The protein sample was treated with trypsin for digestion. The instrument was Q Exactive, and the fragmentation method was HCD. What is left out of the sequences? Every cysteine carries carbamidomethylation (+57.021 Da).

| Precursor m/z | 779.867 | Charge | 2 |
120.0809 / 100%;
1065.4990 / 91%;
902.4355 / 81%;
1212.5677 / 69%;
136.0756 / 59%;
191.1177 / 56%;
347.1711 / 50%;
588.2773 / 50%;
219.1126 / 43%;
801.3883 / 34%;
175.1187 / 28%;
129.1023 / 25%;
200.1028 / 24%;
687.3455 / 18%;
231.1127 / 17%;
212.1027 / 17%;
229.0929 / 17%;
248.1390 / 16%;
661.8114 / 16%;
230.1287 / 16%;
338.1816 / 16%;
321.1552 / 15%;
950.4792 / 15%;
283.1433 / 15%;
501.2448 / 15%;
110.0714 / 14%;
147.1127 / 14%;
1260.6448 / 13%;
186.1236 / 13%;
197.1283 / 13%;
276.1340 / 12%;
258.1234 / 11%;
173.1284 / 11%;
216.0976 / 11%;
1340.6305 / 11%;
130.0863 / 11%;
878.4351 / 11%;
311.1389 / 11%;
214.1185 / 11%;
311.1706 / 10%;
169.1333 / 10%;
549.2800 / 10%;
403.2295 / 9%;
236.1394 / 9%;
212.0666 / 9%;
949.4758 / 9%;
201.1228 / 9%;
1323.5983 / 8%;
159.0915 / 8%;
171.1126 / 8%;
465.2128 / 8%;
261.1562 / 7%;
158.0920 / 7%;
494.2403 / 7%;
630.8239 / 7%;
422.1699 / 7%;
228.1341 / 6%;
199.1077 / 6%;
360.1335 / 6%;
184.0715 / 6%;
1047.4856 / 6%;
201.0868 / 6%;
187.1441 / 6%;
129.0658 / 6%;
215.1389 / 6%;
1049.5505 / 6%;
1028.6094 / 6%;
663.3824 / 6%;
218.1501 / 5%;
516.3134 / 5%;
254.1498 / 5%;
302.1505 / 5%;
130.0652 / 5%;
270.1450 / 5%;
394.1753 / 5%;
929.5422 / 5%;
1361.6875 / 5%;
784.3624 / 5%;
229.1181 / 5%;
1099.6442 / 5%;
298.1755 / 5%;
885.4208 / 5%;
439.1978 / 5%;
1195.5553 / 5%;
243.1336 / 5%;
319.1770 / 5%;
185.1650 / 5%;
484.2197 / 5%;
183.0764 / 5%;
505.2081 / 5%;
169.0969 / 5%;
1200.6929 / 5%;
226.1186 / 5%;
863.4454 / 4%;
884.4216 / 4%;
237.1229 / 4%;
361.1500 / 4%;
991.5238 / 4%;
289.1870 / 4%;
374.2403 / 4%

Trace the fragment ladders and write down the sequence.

The precursor at m/z 779.867, charge 2+, has a neutral mass of 1557.719 Da.

The y ladder begins at 19.018 (water plus a proton) and is read from the C-terminus:
y1 175.1187: +156.1009 = R
y2 338.1816: +163.0629 = Y
y3 501.2448: +163.0632 = Y
y4 588.2773: +87.0325 = S
y5 687.3455: +99.0682 = V
y6 801.3883: +114.0428 = N
y7 902.4355: +101.0472 = T
y8 1065.4990: +163.0635 = Y
y9 1212.5677: +147.0687 = F
y10 1340.6305: +128.0628 = Q
Gap from the last y ion to MH+: 218.10 = a gap (could be A + F, in either order)

b series (read from the N-terminus; start 1.007, a proton):
b2 219.1126: +218.1053 = a gap (could be A + F, in either order)
b3 347.1711: +128.0585 = Q
b4 494.2403: +147.0692 = F

These steps get as far as [gap 218.1053]QFYTNVSYYR, leaving the gaps open.

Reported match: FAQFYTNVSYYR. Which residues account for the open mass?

FA accounts for the 218.1053 gap (calc. 218.106).
Its calculated mass is 1557.725 Da, and the precursor gives 1557.719.

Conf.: fairly confident
Peaks accounted for: 120.0809 Imm-F, 136.0756 Imm-Y, 158.0920 y1-NH3, 175.1187 y1, 186.1236 NV-CO internal, 191.1177 a2, 200.1028 AQ internal, 214.1185 NV internal, 216.0976 TN internal, 219.1126 b2, 248.1390 QF-CO internal, 276.1340 QF internal, 283.1433 FY-CO internal, 311.1389 FY internal, 319.1770 a3, 321.1552 y2-NH3, 338.1816 y2, 347.1711 b3, 439.1978 QFY internal, 484.2197 y3-NH3, 494.2403 b4, 501.2448 y3, 588.2773 y4, 661.8114 y10-H2O²⁺, 687.3455 y5, 784.3624 y6-NH3, 801.3883 y6, 884.4216 y7-H2O, 885.4208 y7-H2O M+1, 902.4355 y7, 1047.4856 y8-H2O, 1065.4990 y8, 1212.5677 y9, 1323.5983 y10-NH3, 1340.6305 y10